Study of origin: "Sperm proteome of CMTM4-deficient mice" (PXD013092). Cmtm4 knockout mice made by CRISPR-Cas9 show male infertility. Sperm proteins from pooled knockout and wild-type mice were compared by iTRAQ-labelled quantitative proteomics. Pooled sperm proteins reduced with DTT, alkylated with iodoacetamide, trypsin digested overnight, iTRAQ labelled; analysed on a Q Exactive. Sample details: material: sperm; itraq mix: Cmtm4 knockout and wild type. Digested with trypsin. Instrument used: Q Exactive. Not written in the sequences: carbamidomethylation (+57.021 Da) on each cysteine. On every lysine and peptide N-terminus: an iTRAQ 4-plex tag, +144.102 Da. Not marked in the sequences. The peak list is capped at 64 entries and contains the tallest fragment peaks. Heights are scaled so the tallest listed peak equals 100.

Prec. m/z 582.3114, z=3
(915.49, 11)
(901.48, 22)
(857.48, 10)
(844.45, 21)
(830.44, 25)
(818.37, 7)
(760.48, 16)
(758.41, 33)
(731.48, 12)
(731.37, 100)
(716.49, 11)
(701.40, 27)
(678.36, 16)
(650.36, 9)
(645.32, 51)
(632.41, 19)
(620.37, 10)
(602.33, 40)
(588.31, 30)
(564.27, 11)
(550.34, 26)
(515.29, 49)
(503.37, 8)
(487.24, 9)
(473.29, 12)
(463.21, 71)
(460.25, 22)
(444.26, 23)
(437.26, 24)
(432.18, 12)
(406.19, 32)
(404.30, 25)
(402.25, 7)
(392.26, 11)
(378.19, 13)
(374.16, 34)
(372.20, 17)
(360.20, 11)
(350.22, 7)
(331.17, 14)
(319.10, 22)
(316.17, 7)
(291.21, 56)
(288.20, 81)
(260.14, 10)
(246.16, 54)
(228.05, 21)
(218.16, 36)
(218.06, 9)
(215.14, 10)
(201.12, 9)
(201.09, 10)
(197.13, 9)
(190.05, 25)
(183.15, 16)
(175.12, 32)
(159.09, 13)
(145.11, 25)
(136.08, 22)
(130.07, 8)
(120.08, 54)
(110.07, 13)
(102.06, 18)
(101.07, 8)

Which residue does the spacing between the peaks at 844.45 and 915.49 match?
The difference is 71.04, which corresponds to alanine (A), residue mass 71.04.

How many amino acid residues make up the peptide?
The peptide is 14 residues long.

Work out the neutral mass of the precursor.
Taking the proton mass 1.00728 off the m/z and then multiplying by 3 gives 1743.912 Da.

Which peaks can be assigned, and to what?
mz,ion
731.37,b5
288.20,y2
602.33,b4
175.12,y1
588.31,y5
701.40,y6
145.11,intact tag
830.44,y7
901.48,y8
460.25,y4
844.45,b6
102.06,imm. E
473.29,b3
360.20,b2
915.49,b7
101.07,imm. Q

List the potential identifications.
1. NTLEEIAELQGDIR 99%